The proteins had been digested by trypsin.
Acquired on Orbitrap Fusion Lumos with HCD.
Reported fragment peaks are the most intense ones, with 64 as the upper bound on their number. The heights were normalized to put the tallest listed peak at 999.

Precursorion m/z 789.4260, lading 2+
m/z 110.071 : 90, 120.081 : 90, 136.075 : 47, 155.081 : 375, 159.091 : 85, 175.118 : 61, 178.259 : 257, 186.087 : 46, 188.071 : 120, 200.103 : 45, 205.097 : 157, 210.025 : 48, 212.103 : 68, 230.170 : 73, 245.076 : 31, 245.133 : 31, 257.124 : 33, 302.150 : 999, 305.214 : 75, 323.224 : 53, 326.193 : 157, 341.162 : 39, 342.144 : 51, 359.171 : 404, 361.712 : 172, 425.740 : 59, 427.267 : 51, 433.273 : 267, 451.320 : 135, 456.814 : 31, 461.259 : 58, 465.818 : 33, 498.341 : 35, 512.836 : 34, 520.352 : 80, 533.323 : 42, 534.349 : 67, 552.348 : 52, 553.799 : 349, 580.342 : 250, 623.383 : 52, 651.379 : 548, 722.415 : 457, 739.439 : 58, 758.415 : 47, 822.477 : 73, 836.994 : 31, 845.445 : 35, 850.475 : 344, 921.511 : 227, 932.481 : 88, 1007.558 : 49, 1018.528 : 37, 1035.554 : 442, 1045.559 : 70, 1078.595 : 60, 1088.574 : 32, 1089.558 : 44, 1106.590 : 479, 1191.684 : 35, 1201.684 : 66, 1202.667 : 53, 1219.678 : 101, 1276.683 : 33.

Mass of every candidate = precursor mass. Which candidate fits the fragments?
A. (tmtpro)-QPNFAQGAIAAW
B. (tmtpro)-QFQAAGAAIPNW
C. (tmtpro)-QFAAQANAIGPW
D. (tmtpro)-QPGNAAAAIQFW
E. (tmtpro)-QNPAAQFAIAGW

C; (tmtpro)-QFAAQANAIGPW.

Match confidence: 99%
Fragment assignments:
205.10 → y1
302.15 → y2
359.17 → y3
433.27 → b1
580.34 → b2
651.38 → b3
722.42 → b4
850.48 → b5
921.51 → b6
1035.55 → b7
1106.59 → b8
1219.68 → b9
341.16 → y3-H2O
1018.53 → b7-NH3
1088.57 → b8-H2O
1089.56 → b8-NH3
552.35 → a2
623.38 → a3
822.48 → a5
1007.56 → a7
1078.60 → a8
1191.68 → a9
155.08 → internal GP
186.09 → internal AN
200.10 → internal AQ
257.12 → internal ANA
120.08 → imm. F
159.09 → imm. W
305.21 → intact tag